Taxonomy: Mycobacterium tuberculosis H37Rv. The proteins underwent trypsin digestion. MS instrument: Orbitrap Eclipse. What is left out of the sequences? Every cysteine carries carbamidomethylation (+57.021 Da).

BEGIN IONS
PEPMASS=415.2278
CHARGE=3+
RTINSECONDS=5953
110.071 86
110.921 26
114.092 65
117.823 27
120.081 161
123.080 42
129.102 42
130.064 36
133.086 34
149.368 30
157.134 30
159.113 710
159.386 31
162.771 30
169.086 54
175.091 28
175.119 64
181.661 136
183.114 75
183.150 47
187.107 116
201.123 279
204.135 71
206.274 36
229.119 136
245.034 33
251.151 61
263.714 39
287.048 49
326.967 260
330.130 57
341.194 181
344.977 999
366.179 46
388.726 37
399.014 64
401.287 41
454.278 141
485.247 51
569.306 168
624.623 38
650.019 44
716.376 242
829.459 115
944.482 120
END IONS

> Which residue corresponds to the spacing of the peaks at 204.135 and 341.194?
The residue mass of histidine (H) is 137.059, which matches the gap of 137.059.

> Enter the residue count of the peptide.
Residues: 11.

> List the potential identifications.
SVLDLFDLHGK
Estimated probability: 0.99
Lower-ranked matches: n/a

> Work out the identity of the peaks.
159.113 [a2], 201.123 [internal LD-CO], 716.376 [y6], 341.194 [y3], 569.306 [y5], 120.081 [imm F], 454.278 [y4], 229.119 [internal LD], 944.482 [y8], 187.107 [b2], 829.459 [y7], 110.071 [imm H], 204.135 [y2], 251.151 [internal LH], 366.179 [internal DLH], 129.102 [y1-H2O]